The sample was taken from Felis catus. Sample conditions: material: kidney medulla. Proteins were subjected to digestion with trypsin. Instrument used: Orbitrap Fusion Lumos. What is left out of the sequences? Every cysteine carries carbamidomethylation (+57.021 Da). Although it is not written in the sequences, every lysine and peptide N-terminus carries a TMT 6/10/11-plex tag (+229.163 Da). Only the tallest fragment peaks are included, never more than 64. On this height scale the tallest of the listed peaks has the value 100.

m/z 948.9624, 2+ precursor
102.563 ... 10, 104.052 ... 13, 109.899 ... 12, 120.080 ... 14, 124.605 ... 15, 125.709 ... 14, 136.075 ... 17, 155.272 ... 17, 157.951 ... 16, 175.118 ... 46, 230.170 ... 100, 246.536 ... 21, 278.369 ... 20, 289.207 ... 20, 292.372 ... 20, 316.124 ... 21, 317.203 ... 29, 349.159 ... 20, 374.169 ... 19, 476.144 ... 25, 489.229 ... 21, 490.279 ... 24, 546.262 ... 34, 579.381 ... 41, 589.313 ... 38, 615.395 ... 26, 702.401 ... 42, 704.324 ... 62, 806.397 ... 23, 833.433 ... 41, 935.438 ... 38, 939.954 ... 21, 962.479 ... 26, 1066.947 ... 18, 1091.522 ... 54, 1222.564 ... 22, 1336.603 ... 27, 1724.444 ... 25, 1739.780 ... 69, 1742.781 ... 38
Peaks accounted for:
175.118  y1
490.279  y4
806.397  y7
935.438  y8
317.203  b1
589.313  b5
702.401  b6
833.433  b7
962.479  b8
1091.522  b9
1222.564  b10
1336.603  b11
289.207  a1
939.954  p-H2O^2
104.052  imm M
230.170  whole tag
Likeliest peptide: STGGGLMEEMNAMLAR, 99%
Mods: only the fixed ones | Elemental formula: C74[13C]4H134N21[15N]O26S3 | Calculated monoisotopic mass: 1895.9106 Da | Precursor mass error: -0.2 ppm | Share of listed intensity explained: 49% | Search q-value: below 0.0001 | Protein match: WH1 domain-containing protein (VASP, A0ABI8AJN7) | Position in protein: 261-276 | Protein's organism: Felis catus | Order not shown by the fragments: T2-G5, M13-A15